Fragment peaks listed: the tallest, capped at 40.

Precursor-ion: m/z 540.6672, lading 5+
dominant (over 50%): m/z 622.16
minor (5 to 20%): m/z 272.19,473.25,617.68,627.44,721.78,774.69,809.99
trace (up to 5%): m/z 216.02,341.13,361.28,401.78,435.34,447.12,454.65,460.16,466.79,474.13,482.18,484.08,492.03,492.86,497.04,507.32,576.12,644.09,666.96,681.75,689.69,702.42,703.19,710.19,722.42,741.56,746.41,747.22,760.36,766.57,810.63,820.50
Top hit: SQPSHPSGHHETPPAAPDKNPQNIR (prob. 99%)
PTMs: none | Chemical formula: C114H175N39O38 | Theoretical neutral mass: 2698.2960 Da | Bonds covered: 7 of 24 | Precursor neutral mass: 2698.300 Da | Order not fixed by the main ion series: S1-Q2, P3-S7, G8-T12, P13-A15, P17-K19, P21-R25
Identified fragments: 627.44 -> y5 | 741.56 -> y6 | 473.25 -> y13+++ | 216.02 -> b2 | 361.28 -> b7++ | 774.69 -> b15++ | 809.99 -> b16++

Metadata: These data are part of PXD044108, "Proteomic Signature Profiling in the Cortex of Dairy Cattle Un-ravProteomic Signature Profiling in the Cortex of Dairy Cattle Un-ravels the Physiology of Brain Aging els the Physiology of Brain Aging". The sample was taken from Bos taurus. Sample details: material: brain cortex; health: healthy; treatment: aged (16-24 years). Proteolytic enzyme: trypsin. Spectra were acquired by CID fragmentation; the instrument was LTQ Orbitrap. MS2 resolution: low (0.5 m/z tolerance).